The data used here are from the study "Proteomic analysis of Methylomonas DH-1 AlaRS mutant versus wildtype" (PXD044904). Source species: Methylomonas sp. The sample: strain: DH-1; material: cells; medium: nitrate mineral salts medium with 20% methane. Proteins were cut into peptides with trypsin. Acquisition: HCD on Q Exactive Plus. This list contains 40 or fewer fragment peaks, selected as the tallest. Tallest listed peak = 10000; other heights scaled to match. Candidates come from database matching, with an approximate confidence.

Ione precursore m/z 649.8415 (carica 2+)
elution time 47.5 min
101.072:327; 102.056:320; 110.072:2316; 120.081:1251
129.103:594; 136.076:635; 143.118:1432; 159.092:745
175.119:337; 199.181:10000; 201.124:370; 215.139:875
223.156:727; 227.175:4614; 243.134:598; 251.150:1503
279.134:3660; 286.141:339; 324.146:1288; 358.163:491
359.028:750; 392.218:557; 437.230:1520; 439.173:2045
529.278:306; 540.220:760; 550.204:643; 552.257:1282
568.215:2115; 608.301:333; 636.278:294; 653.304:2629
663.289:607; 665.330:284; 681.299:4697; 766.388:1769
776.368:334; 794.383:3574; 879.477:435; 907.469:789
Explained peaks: 279.134: y2, 392.218: y3, 529.278: y4, 227.175: b2, 907.469: b7, 199.181: a2, 879.477: a7, 215.139: int(LE-CO), 223.156: int(HL-CO), 243.134: int(LE), 251.150: int(HL), 324.146: int(WH), 358.163: int(LED), 437.230: int(WHL), 439.173: int(DWH), 552.257: int(DWHL), 568.215: int(EDWH), 102.056: immonium E, 110.072: immonium H, 136.076: immonium Y, 159.092: immonium W
Proposed peptides: {"LLLEDWHLPY": "50%"}